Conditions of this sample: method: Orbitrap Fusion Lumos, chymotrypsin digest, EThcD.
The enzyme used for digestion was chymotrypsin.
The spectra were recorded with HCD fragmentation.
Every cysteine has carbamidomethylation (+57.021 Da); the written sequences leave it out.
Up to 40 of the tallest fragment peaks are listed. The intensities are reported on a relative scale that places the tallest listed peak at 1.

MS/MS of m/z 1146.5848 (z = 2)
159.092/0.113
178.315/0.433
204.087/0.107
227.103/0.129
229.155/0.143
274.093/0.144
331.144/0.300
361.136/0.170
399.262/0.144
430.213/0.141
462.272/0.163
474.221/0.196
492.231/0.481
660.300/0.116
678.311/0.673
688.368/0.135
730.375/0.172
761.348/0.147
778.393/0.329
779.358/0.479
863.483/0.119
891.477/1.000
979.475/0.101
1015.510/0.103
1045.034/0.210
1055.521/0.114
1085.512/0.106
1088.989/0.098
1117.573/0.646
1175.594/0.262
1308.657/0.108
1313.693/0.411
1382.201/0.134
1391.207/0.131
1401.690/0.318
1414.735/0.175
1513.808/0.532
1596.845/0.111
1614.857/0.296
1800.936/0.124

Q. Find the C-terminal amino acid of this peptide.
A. L/I, that is, leucine or isoleucine.

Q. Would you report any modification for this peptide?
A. Yep: deamidation on N17.

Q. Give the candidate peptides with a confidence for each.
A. GCLVKGYLPEPVTVTWN(deam)SGTL (confidence 90%)

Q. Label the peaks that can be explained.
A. y5 = 492.231, y6 = 678.311, y7 = 779.358, y9 = 979.475, y11 = 1175.594, y13 = 1401.690, b3 = 331.144, b4 = 430.213, b7 = 778.393, b8 = 891.477, b10 = 1117.573, b12 = 1313.693, b13 = 1414.735, b14 = 1513.808, b15 = 1614.857, b16 = 1800.936, y5-18 = 474.221, y6-18 = 660.300, y7-18 = 761.348, b15-18 = 1596.845, a8 = 863.483, int. PE = 227.103, int. N(deam)SGT = 361.136, int. KGYL = 462.272, immonium W = 159.092

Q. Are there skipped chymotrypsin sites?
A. 3 left uncut: after L3, Y7 and W16.